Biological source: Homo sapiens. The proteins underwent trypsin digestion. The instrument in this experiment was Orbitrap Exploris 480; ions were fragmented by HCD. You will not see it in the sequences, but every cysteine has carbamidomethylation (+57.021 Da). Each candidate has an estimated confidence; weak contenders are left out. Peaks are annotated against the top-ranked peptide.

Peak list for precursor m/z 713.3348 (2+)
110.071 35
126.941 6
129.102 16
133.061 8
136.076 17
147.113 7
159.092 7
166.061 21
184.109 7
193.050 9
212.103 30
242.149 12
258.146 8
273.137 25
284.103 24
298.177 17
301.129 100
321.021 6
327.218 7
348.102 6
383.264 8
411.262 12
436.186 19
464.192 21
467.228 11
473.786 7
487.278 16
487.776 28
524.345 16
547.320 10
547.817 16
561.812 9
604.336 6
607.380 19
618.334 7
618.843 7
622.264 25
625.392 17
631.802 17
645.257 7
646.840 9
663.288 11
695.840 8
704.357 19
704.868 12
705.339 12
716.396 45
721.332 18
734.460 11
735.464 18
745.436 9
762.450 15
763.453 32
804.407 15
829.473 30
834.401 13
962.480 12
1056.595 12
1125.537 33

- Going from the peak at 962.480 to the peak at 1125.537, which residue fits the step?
  The match is tyrosine (Y): gap 163.057, residue mass 163.063.

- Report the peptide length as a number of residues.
  Residues: 10.

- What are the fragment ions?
  y1+ at 147.11 | y3+ at 436.19 | y4+ at 622.26 | y5+ at 721.33 | y7+ at 962.48 | y8+ at 1125.54 | y9++ at 631.80 | b2+ at 301.13 | b3+ at 464.19 | b5+ at 705.34 | b6+ at 804.41 | y1-H2O+ at 129.10 | y2-H2O+ at 258.15 | a2+ at 273.14 | H immonium at 110.07 | Y immonium at 136.08 | W immonium at 159.09

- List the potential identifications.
    YHYQLVWCQ[Deamidated]K (99%)

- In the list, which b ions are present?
  b2, b3, b5 and b6.

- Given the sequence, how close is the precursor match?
  Computed m/z 713.3346, giving +0.2 ppm error.

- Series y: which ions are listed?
  y1, y3, y4, y5, y7, y8 and y9.